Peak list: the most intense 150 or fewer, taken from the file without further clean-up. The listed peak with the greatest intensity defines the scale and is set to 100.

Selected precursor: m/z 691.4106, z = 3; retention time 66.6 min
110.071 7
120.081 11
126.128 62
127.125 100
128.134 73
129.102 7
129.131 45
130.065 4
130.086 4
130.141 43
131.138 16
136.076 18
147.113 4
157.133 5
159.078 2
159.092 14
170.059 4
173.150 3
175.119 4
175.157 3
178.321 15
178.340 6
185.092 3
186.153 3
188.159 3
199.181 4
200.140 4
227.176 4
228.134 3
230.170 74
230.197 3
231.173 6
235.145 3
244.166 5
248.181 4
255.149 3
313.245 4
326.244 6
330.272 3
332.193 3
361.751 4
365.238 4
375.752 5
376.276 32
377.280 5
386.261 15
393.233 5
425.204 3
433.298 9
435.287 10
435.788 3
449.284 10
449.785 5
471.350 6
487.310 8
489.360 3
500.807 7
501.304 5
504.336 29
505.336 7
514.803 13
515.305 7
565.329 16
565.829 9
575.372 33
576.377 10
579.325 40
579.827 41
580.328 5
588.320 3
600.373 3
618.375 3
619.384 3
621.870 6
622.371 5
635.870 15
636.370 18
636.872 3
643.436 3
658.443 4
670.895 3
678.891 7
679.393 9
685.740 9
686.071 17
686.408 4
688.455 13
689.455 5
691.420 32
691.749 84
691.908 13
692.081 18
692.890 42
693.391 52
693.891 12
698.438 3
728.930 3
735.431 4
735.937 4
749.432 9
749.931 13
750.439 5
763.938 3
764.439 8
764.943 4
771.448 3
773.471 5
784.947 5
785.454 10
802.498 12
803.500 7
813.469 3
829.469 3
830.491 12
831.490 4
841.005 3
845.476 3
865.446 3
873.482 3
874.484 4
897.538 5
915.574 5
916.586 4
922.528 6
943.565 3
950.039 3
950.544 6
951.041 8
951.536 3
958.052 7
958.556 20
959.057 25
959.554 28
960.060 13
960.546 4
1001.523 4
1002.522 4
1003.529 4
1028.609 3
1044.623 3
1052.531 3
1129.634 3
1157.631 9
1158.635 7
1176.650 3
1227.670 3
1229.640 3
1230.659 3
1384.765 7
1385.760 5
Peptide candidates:
1. [TMT6plex]-YK[TMT6plex]FMELNLAQK[TMT6plex] 99%
PTMs: a TMT 6/10/11-plex tag on the N-terminus, a TMT 6/10/11-plex tag on K2 and a TMT 6/10/11-plex tag on K11 | Calculated monoisotopic mass: 2071.2109 Da | Precursor error: -0.4 ppm | Bonds covered: 10 of 10 | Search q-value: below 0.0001 | From protein: Prefoldin subunit 3 (VBP1, P61758) | Position in protein: 60-70 | Protein's organism: Homo sapiens | Order not fixed by the main ion series: none
Assignments:
mz,ion
376.276,y1
504.336,y2
575.372,y3
688.455,y4
802.498,y5
915.574,y6
1044.623,y7
393.233,b1
375.752,b2^2
449.284,b3^2
1028.609,b4
514.803,b4^2
1157.631,b5
579.325,b5^2
635.870,b6^2
1384.765,b7
749.432,b8^2
784.947,b9^2
487.310,y2-17
579.827,y8-17^2
365.238,a1
685.740,precursor-17^3
636.370,internal-K[TMT6plex]FM
120.081,imm F
136.076,imm Y
230.170,whole tag
126.128,reporter
127.125,reporter
128.134,reporter
129.131,reporter
130.141,reporter
131.138,reporter
231.173,whole tag iso1
377.280,y1 iso1
449.785,b3^2 iso1
505.336,y2 iso1
515.305,b4^2 iso1
576.377,y3 iso1
580.328,y8-17^2 iso1
686.071,precursor-17^3 iso1
686.408,precursor-17^3 iso2
689.455,y4 iso1
749.931,b8^2 iso1
750.439,b8^2 iso2
803.500,y5 iso1
1158.635,b5 iso1
1385.760,b7 iso1

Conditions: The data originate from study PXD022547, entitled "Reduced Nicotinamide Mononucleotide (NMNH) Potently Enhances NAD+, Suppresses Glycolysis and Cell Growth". Sample: Homo sapiens. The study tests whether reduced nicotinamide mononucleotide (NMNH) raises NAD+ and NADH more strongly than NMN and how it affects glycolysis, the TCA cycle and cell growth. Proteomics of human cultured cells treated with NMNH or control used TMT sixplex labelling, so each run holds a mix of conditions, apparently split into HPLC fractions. Experimental condition: material: cultured cells. Enzyme: trypsin. Fragmentation by HCD; spectra measured on Orbitrap Fusion Lumos.